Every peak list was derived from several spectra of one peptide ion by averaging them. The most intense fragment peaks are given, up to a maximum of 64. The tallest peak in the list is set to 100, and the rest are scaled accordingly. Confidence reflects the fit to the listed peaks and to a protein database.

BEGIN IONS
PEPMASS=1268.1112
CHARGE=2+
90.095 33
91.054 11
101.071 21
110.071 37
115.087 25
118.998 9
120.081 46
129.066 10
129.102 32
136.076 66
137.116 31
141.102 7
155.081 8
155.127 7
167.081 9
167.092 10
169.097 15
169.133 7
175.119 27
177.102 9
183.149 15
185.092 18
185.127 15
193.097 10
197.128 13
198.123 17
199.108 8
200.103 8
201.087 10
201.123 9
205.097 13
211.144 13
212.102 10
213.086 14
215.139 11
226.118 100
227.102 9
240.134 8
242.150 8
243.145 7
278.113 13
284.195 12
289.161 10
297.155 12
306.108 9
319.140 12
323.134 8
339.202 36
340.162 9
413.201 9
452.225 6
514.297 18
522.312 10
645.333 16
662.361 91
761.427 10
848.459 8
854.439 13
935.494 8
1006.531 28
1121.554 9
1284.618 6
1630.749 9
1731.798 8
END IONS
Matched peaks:
175.119 y1 +R
289.161 y2 +N
452.225 y3 +Y
662.361 y5 +PL
761.427 y6 +V
848.459 y7 +S
935.494 y8 +S
1006.531 y9 +A
1121.554 y10 +D
1284.618 y11 +Y
205.097 b2 +GF
319.140 b3 +N
645.333 y5-NH3
177.102 a2
339.202 int PQL
340.162 int NPQ
101.071 Imm-Q
120.081 Imm-F
136.076 Imm-Y
Candidate peptides:
1) GFNPQLFTSGTTYDASSVPLYNR [near certain]
Chemical formula: C114H167N29O37; Bond coverage: 12 of 22; Source protein: Dipeptide-binding protein (dppA, P23847)

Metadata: The specimen is from Escherichia coli. Fragmented by HCD.